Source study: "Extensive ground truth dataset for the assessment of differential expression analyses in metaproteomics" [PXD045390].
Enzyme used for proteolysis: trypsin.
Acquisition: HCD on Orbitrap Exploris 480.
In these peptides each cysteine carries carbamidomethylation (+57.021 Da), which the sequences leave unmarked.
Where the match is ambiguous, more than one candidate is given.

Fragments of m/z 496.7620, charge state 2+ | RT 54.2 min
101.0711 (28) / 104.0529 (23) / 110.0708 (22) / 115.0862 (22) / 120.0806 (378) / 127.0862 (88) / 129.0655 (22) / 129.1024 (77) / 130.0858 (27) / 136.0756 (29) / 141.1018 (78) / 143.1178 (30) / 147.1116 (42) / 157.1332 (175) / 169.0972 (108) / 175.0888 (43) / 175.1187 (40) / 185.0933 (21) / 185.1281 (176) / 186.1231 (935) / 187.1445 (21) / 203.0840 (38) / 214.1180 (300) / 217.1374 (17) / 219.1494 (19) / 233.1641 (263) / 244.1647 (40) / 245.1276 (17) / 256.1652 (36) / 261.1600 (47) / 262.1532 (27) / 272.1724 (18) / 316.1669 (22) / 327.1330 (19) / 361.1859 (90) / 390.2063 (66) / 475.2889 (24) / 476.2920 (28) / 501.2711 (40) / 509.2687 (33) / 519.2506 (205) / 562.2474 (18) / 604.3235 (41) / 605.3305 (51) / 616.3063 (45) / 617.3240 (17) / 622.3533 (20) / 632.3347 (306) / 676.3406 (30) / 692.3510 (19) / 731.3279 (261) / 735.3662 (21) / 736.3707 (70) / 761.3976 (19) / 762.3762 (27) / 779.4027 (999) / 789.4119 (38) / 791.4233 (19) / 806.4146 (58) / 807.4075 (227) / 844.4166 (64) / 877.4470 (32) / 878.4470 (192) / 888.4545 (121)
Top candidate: NVFIEQSR (confidence 99%)
PTMs: none
Precursor mass error: +0.8 ppm
Neutral mass: 991.509 Da
Residues whose order the peaks leave open: N1-V2
Peak annotations: 175.1187 -> y1; 262.1532 -> y2; 390.2063 -> y3; 519.2506 -> y4; 632.3347 -> y5; 779.4027 -> y6; 214.1180 -> b2; 361.1859 -> b3; 761.3976 -> y6-H2O; 762.3762 -> y6-NH3; 186.1231 -> a2; 233.1641 -> internal-FI-CO; 261.1600 -> internal-FI; 101.0711 -> imm. Q; 120.0806 -> imm. F
Probable co-eluting peptide: IAAMESAGIK/2 at m/z 495.77, with 147.1116 -> y1; 185.1281 -> b2; 256.1652 -> b3; 475.2889 -> y5; 735.3662 -> y7; 844.4166 -> b9; 877.4470 -> y9